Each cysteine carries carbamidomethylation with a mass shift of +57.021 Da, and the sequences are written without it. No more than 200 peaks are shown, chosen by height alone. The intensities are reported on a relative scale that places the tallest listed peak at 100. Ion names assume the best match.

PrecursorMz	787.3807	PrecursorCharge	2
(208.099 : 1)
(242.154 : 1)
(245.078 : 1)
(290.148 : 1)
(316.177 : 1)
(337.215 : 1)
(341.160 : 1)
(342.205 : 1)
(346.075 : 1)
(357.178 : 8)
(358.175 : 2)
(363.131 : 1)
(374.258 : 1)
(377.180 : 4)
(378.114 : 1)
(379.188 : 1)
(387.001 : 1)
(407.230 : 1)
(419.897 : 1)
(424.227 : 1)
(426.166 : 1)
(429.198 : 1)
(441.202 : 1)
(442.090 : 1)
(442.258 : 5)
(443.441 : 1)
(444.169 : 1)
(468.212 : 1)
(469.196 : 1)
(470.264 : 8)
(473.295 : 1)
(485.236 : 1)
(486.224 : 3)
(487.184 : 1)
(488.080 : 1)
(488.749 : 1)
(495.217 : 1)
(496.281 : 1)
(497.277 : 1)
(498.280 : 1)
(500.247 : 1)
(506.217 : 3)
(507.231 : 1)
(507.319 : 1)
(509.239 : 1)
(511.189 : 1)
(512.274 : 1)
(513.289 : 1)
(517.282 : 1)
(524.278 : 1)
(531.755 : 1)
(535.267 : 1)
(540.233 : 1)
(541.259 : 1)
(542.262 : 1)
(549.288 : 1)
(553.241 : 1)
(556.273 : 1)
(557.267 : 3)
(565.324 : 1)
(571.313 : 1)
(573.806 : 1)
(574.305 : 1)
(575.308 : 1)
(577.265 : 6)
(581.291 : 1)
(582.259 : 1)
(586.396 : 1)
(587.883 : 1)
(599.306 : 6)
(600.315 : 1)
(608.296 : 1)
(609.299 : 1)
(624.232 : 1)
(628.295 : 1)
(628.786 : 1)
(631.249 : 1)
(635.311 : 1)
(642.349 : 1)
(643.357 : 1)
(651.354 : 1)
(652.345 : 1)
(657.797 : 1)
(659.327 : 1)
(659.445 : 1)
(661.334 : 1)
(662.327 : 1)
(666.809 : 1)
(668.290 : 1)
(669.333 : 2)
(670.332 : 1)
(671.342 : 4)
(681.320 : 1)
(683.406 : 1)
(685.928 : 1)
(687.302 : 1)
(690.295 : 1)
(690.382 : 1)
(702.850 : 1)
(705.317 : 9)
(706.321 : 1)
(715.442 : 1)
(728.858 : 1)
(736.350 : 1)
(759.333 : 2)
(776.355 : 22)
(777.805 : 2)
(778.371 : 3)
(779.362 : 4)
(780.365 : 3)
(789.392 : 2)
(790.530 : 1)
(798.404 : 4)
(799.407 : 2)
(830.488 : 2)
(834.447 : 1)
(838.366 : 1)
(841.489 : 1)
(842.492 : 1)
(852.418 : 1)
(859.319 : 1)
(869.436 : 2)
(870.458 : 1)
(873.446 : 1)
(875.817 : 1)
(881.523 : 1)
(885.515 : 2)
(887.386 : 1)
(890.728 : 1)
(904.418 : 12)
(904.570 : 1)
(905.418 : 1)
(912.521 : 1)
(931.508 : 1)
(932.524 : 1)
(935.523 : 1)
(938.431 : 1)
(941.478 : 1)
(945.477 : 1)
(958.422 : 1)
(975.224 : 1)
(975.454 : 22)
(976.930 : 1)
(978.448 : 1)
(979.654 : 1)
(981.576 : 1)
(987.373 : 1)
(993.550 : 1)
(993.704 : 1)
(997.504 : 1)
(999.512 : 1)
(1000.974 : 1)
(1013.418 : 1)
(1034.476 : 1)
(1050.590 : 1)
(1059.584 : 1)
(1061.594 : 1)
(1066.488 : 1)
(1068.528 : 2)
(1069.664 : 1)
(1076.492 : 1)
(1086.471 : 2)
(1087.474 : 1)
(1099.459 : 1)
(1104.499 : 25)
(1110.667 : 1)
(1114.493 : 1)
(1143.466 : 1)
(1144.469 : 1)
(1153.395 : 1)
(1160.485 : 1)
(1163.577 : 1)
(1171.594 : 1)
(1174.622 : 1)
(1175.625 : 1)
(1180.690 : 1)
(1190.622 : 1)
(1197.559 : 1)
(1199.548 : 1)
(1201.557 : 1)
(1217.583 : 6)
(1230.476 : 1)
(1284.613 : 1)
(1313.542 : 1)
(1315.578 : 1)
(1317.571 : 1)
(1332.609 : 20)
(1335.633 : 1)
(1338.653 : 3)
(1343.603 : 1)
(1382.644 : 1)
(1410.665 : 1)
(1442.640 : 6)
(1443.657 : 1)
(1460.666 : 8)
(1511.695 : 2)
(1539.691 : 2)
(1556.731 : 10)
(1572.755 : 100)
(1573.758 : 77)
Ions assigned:
- y2, 290.148
- y3, 377.180
- y4, 506.217
- y5, 577.265
- y6, 705.317
- y7, 776.355
- y8, 904.418
- y9, 975.454
- y10, 1104.499
- y11, 1217.583
- y12, 1332.609
- y12(2+), 666.809
- y13, 1460.666
- b2, 242.154
- b3, 357.178
- b4, 470.264
- b5, 599.306
- b7, 798.404
- b8, 869.436
- b9, 997.504
- b10, 1068.528
- b12, 1284.613
- y6-18, 687.302
- y7-17, 759.333
- y8-17, 887.386
- y9-17, 958.422
- y12-17, 1315.578
- y12-18(2+), 657.797
- b5-18, 581.291
- b8-17, 852.418
- a5, 571.313
- prec-18(2+), 778.371
- prec, 1573.758
- internal DIEA, 429.198
- internal QDIE, 486.224
- b5+i, 600.315
- y6+i, 706.321
- b7+i, 799.407
- y8+i, 905.418
Shortlist:
1. LQDIEAQAQAESDR (secure, 99%)
PTMs: none
Elemental formula: C63H104N20O27
Calculated mass: 1572.7380 Da
Error: +5.6 ppm
Explained intensity: 54%
Backbone bonds with an ion: 12 of 13
Neutral mass: 1572.747 Da
Order taken from the database: D13-R14

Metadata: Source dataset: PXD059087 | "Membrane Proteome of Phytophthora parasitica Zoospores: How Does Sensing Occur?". The sample material stems from Phytophthora nicotianae. Digestion of the proteins employed trypsin. Data were collected on timsTOF Pro.